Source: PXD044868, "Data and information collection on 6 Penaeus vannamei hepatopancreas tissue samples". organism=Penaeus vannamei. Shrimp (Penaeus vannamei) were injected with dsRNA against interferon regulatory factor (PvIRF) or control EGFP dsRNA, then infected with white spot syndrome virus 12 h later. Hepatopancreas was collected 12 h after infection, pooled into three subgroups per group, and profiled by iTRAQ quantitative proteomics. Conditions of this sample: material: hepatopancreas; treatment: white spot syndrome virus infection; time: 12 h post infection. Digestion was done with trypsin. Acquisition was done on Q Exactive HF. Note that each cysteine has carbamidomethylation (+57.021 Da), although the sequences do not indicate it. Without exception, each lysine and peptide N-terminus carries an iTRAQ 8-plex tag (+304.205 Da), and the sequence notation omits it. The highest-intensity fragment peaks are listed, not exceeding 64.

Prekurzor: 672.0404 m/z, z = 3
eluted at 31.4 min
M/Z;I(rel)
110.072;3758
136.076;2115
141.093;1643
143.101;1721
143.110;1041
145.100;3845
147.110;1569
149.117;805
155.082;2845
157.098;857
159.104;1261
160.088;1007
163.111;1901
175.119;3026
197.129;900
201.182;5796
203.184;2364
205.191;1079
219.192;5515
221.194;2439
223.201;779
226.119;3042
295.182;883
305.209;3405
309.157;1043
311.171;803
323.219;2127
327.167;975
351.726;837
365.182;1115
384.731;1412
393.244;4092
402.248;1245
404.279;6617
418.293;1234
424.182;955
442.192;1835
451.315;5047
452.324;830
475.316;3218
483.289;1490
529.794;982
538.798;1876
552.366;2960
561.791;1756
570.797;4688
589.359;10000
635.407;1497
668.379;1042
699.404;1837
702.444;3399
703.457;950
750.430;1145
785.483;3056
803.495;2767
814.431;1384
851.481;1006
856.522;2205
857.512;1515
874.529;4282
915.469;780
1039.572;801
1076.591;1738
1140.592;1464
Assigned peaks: 589.359: b3; 404.279: b1; 451.315: y1; 570.797: y8^2+; 874.529: b6; 702.444: b4; 475.316: b2; 785.483: b5-18; 226.119: internal APG; 552.366: y2; 155.082: internal PG; 803.495: b5; 856.522: b6-18; 538.798: y8-64^2+; 699.404: y3; 442.192: internal PGATD; 561.791: y8-18^2+; 1076.591: y8-64; 857.512: b6-17; 635.407: y3-64; 1140.592: y8; 814.431: y4; 750.430: y4-64; 851.481: y5-64; 327.167: internal TAPG; 915.469: y5
Ranked matches: {"VANITAPGATDM[+15.9949]TK": 0.99}
Elemental formula: C72[13C]14H148N22[15N]2O28S
Error: -1.6 ppm
Specificity: one end was not made by the enzyme
Residues whose order the peaks leave open: P7-A9